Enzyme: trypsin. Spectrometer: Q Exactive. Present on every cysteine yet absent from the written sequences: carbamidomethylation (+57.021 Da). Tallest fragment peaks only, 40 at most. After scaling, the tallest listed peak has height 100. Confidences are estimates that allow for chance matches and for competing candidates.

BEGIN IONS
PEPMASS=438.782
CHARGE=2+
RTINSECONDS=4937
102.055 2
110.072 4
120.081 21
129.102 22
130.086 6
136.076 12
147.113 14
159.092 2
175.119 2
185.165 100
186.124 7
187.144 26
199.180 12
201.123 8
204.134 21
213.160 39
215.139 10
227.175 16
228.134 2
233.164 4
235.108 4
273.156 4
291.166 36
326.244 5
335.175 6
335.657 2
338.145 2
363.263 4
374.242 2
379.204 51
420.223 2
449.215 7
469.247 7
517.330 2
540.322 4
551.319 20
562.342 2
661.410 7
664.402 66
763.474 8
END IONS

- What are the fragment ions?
  185.165 [a2], 664.402 [y6], 213.160 [b2], 291.166 [y3], 129.102 [y1-H2O], 120.081 [immonium F], 204.134 [y2], 551.319 [y5], 227.175 [int(LL)], 147.113 [y1], 199.180 [int(LL-CO)], 763.474 [y7], 186.124 [y2-H2O], 130.086 [y1-NH3], 326.244 [b3], 235.108 [int(FS)], 273.156 [y3-H2O], 420.223 [y4-H2O], 374.242 [int(LLF)]

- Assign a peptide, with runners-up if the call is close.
  LVLLFSGK - 99%

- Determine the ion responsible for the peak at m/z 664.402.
  The ion at m/z 664.402 is y6, corresponding to the last 6 residues (LLFSGK), charge 1+.

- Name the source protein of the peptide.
  Phosphomevalonate kinase (PMVK, Q15126), residues 10 to 17.

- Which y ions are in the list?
  y1, y2, y3, y5, y6 and y7.

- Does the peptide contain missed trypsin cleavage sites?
  The peptide contains none.